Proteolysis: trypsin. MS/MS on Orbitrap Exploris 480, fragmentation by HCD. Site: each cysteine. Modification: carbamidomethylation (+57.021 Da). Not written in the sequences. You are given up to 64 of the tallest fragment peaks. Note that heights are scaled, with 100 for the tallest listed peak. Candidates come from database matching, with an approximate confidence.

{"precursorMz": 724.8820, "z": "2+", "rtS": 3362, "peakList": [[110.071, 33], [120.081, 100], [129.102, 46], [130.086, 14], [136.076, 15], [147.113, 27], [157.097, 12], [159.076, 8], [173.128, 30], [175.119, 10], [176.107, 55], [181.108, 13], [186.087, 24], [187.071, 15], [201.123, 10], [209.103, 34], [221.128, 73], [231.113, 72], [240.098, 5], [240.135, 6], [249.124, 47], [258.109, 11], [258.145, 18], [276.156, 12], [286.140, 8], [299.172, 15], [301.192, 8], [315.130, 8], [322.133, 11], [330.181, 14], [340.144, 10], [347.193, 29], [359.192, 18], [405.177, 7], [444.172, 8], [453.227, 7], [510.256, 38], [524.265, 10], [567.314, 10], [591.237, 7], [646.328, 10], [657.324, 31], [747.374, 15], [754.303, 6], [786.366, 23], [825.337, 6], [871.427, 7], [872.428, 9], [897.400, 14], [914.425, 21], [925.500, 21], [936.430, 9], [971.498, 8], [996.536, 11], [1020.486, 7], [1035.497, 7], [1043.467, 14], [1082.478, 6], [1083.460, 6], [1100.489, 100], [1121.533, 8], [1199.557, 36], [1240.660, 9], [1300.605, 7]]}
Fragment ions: H immonium = 110.071, y(1)-H2O = 129.102, y(1)-NH3 = 130.086, y(1) = 147.113, a(2) = 181.108, b(2) = 209.103, b(3)-H2O = 322.133, b(3) = 340.144, y(3) = 359.192, b(4) = 453.227, b(5) = 524.265, y(9) = 925.500, y(10) = 996.536, y(12) = 1240.660
Call: HAMIAPGLGLEPDK
Probability correct: 85%
Lower-ranked matches: none
Modifications: none; Matched intensity: 20%; Bonds covered: 6 of 13; Peptide ends: one end was not made by the enzyme